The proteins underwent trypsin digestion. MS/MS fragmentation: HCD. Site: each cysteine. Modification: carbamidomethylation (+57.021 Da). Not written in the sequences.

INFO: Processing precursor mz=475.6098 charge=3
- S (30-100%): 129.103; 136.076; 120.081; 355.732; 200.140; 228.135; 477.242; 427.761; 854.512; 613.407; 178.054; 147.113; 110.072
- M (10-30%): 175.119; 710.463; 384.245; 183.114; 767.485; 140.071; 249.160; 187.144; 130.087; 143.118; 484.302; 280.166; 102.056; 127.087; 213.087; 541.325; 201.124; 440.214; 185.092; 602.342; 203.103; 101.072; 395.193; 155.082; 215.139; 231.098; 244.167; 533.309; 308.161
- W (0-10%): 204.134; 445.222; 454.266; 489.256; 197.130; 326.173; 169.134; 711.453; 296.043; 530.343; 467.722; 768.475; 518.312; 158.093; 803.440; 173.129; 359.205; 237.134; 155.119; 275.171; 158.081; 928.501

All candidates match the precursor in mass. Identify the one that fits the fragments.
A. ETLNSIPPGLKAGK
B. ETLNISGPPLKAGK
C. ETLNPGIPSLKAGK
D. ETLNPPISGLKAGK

The answer is B, ETLNISGPPLKAGK.

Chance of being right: 99%
Annotated peaks:
147.11	y1
204.13	y2
275.17	y3
613.41	y6
710.46	y7
355.73	y7²⁺
767.49	y8
384.25	y8²⁺
854.51	y9
427.76	y9²⁺
484.30	y10²⁺
541.33	y11²⁺
231.10	b2
129.10	y1-H2O
130.09	y1-NH3
213.09	b2-H2O
326.17	b3-H2O
440.21	b4-H2O
602.34	b12-H2O²⁺
102.06	a1
203.10	a2